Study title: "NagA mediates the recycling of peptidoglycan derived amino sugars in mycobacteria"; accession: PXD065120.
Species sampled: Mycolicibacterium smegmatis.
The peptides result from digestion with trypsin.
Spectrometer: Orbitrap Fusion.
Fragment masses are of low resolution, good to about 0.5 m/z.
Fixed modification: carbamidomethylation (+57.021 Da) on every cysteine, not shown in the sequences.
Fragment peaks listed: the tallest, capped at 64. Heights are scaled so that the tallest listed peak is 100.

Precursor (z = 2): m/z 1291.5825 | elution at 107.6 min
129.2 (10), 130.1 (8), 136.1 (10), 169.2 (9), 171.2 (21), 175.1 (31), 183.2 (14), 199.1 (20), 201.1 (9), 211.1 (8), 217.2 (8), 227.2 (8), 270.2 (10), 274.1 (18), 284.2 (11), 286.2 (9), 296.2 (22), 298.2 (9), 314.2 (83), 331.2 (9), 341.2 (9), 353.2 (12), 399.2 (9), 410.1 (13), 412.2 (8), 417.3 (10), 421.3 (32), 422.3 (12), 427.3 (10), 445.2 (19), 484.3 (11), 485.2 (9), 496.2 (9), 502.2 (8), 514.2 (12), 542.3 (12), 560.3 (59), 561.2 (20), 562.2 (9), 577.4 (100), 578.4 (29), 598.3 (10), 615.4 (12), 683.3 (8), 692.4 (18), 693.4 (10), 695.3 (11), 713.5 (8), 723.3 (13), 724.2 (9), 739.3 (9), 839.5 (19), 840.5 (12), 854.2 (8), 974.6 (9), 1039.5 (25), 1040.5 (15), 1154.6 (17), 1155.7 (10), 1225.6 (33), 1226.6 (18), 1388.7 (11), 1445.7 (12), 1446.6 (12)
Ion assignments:
- 136.1: immonium Y
- 171.2: b2
- 175.1: y1
- 274.1: y2
- 284.2: b3
- 353.2: a4
- 421.3: y3
- 422.3: y3 iso1
- 502.2: y4-H2O
- 560.3: y5-NH3
- 561.2: y5-NH3 iso1
- 577.4: y5
- 578.4: y5 iso1
- 692.4: y6
- 693.4: y6 iso1
- 723.3: y13²⁺
- 839.5: y7
- 840.5: y7 iso1
- 1039.5: y9
- 1040.5: y9 iso1
- 1154.6: y10
- 1155.7: y10 iso1
- 1225.6: y11
- 1226.6: y11 iso1
- 1388.7: y12
- 1445.7: y13
- 1446.6: y13 iso1
Matches:
  LGLPTDMDYMGYADAEFDGVFVR | 0.99
Formula: C116H168N26O37S2 | Calculated mass: 2581.1505 Da | Matched intensity: 56% | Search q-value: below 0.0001 | Organism: Mycolicibacterium smegmatis | Order not fixed by the main ion series: L1-G2, P4-M10, A15-E16, G19-V20